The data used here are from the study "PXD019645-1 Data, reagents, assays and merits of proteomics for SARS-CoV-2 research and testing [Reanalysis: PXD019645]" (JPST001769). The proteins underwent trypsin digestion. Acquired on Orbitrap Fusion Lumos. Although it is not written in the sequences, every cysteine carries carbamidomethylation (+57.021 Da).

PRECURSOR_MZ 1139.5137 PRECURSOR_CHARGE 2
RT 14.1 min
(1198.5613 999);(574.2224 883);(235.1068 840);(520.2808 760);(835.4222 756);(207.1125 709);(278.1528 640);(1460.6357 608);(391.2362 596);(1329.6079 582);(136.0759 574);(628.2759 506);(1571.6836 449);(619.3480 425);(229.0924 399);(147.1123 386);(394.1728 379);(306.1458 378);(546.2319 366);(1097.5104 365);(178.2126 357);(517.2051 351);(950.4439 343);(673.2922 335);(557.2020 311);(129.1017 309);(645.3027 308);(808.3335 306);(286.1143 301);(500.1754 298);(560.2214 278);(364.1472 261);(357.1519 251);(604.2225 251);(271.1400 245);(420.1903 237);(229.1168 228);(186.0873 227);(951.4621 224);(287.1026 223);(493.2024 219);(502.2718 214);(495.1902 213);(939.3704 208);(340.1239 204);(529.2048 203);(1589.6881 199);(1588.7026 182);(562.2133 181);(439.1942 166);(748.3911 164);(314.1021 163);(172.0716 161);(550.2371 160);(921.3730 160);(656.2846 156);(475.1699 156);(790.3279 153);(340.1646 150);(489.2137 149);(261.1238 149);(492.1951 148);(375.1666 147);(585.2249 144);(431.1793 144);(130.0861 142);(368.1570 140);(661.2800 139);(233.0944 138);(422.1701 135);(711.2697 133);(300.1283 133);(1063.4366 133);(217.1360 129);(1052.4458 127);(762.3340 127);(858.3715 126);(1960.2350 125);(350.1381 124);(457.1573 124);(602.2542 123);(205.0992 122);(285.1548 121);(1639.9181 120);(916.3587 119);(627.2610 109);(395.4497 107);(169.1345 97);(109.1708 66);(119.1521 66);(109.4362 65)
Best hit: YAANNGVQMMTFDSEVELMK, secure, 99%
Chemical formula: C97H152N24O33S3; Theoretical neutral mass: 2277.0116 Da; Precursor error: +0.6 ppm; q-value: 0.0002; Observed mass: 2277.013 Da; Residues the ladder does not order: Y1-A2, N5-V7
Ions assigned: y(1) +K = 147.1123, y(2) +M = 278.1528, y(3) +L = 391.2362, y(4) +E = 520.2808, y(5) +V = 619.3480, y(6) +E = 748.3911, y(7) +S = 835.4222, y(8) +D = 950.4439, y(9) +F = 1097.5104, y(10) +T = 1198.5613, y(11) +M = 1329.6079, y(12) +M = 1460.6357, y(13) +Q = 1588.7026, b(2) +YA = 235.1068, b(3) +A = 306.1458, b(4) +N = 420.1903, y(1)-H2O = 129.1017, y(1)-NH3 = 130.0861, y(2)-NH3 = 261.1238, y(4)-H2O = 502.2718, y(13)-NH3 = 1571.6836, b(5)-NH3 = 517.2051, b(6)-NH3 = 574.2224, b(7)-NH3 = 673.2922, b(10)-NH3 = 1063.4366, a(2) = 207.1125, internal NG = 172.0716, internal AN = 186.0873, internal MT-CO = 205.0992, internal NN = 229.0924, internal EV = 229.1168, internal MT = 233.0944, internal NGV = 271.1400, internal GVQ = 285.1548, internal NNG = 286.1143, internal ANN = 300.1283, internal ANNG = 357.1519, internal TFD = 364.1472, internal DSEV = 431.1793, internal QMMT = 492.1951, internal MTFD = 495.1902, imm Y = 136.0759